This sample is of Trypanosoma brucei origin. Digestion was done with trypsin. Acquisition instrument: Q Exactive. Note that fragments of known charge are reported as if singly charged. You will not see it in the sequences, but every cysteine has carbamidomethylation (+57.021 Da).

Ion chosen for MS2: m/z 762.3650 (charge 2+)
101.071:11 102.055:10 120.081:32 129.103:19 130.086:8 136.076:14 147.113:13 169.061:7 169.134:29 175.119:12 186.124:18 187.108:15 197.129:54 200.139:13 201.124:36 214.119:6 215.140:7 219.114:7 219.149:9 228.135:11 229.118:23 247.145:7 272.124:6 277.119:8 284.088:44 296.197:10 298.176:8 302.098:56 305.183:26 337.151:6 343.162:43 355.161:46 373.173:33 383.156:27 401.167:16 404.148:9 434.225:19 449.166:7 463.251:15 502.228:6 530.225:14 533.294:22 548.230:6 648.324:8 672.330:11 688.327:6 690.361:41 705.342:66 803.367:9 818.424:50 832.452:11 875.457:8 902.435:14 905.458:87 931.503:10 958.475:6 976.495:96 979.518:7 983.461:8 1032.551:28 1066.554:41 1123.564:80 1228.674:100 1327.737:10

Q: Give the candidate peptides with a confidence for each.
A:
  EGDVFASLGDVESAK, high, 99%

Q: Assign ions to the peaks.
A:
976.495: y10
905.458: y9
1123.564: y11
705.342: y7
302.098: b3
818.424: y8
284.088: b3-H2O
201.124: y2-NH3
373.173: a4
120.081: immonium F
383.156: b4-H2O
305.183: y3
229.118: VE internal
533.294: y5
129.103: y1-H2O
434.225: y4
401.167: b4
530.225: b5-H2O
147.113: y1
200.139: y2-H2O
102.055: a1
219.149: VF-CO internal
648.324: y6
130.086: y1-NH3
169.061: b2-H2O
219.114: FA internal
247.145: VF internal
548.230: b5
272.124: GDV internal
958.475: y10-H2O

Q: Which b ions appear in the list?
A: b3, b4 and b5.

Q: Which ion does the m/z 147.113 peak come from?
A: The signal at m/z 147.113 is annotated y1: the last residue (K), charge 1+.